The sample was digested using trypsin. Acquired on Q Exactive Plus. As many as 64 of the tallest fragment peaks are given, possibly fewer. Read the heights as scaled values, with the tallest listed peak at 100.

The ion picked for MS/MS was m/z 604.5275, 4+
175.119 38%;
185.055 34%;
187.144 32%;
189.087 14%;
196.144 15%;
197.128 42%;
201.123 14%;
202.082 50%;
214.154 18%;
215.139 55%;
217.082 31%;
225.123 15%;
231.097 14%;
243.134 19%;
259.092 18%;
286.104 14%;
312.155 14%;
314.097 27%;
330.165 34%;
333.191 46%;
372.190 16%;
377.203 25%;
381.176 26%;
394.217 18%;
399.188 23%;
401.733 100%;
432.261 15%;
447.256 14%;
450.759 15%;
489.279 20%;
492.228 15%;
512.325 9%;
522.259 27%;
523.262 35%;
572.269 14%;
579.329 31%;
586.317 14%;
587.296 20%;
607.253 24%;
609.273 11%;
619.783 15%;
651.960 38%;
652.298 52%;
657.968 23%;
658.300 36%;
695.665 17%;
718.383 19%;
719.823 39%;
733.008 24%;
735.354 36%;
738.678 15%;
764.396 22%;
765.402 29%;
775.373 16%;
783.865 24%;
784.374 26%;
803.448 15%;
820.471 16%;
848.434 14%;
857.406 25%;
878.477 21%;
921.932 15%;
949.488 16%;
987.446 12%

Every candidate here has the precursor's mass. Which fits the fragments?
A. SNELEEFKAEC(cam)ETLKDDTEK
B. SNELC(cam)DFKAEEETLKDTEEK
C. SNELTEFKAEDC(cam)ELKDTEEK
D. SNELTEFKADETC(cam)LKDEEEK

A fits best.

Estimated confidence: 99%
Fragment ions: b2-NH3 (185.055), b2 (202.082), b3-NH3 (314.097), y3 (377.203), y4 (492.228), y5 (607.253), y10^2 (619.783), y16^3 (657.968), y16^3 13C (658.300), y17^3 (695.665), y12^2 (719.823), y6 (735.354), y18^3 (738.678), y13^2 (783.865), y7 (848.434), y14^2 (857.406), y15^2 (921.932), y8 (949.488)